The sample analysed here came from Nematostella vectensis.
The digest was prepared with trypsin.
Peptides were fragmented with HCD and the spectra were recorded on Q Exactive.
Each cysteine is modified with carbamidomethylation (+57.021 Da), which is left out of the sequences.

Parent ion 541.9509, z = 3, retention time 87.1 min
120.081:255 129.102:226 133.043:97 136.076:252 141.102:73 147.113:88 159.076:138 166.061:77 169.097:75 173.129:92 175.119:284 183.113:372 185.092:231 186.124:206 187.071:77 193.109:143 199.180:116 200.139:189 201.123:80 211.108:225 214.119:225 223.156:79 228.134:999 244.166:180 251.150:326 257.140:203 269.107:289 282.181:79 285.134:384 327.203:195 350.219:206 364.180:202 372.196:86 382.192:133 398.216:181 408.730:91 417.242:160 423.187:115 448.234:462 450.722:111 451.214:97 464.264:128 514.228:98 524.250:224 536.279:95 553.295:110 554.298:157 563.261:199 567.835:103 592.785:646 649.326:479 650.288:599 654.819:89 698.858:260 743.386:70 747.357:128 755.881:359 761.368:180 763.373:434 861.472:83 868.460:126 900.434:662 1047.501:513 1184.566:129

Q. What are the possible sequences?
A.
* LNVLHFHLSDLCR	99%

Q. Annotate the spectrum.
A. 120.081: Imm-F; 133.043: Imm-C(cam); 173.129: int(LS-CO); 175.119: y1; 183.113: int(LS-H2O); 186.124: int(NV-CO); 200.139: a2; 201.123: int(LS); 211.108: b2-NH3; 214.119: int(NV); 223.156: int(LH-CO); 228.134: b2; 251.150: int(LH); 257.140: int(HF-CO); 285.134: int(HF); 327.203: b3; 350.219: int(VLH); 382.192: y6(2+); 398.216: int(LHF); 448.234: y3; 450.722: y7(2+); 464.264: int(NVLH); 524.250: y8(2+); 536.279: precursor-NH3(3+); 563.261: y4; 592.785: y9(2+); 649.326: y10(2+); 650.288: y5; 698.858: y11(2+); 755.881: y12(2+); 763.373: y6; 861.472: b7; 900.434: y7; 1047.501: y8; 1184.566: y9

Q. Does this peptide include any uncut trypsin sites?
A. Zero.

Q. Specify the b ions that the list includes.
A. b2, b3 and b7.

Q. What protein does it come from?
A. Beta-hexosaminidase (NEMVEDRAFT_v1g248668, A7T3N0), residues 196 to 208.